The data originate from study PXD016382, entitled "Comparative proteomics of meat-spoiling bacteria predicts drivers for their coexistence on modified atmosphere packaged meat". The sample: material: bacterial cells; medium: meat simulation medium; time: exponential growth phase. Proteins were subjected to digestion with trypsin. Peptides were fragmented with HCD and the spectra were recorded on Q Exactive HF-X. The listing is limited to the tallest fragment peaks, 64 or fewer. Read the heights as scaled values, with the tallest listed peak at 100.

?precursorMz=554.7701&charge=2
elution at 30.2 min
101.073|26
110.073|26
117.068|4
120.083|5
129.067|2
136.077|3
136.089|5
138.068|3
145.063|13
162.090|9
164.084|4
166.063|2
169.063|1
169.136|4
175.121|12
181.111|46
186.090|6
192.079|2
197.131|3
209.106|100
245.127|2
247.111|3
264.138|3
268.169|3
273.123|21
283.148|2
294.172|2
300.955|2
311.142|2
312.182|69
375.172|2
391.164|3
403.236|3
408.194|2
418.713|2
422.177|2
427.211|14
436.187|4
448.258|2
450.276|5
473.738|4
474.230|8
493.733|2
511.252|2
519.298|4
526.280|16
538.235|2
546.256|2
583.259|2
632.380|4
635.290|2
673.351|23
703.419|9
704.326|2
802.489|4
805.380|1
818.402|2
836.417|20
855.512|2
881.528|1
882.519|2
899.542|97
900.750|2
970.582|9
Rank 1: SGQYFVN[+0.9840]HR
Probability correct: 0.99
Molecular formula: C49H69N15O15 | Mass error: +14.3 ppm | Explained intensity: 43% | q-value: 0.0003 | Precursor neutral mass: 1107.526 Da | Stretches of unproven order: none
Peaks accounted for: immonium Q at 101.073; immonium H at 110.073; a_2 at 117.068; immonium F at 120.083; immonium Y at 136.077; b_2 at 145.063; y_1 at 175.121; a_3 at 245.127; b_3 at 273.123; y_2-H2O at 294.172; y_2 at 312.182; a_4 at 408.194; y_6 2+ at 418.713; y_3 at 427.211; b_4 at 436.187; y_7-NH3 2+ at 474.230; y_8 2+ at 511.252; y_4 at 526.280; p-NH3 2+ at 546.256; b_5 at 583.259; y_5 at 673.351; y_6 at 836.417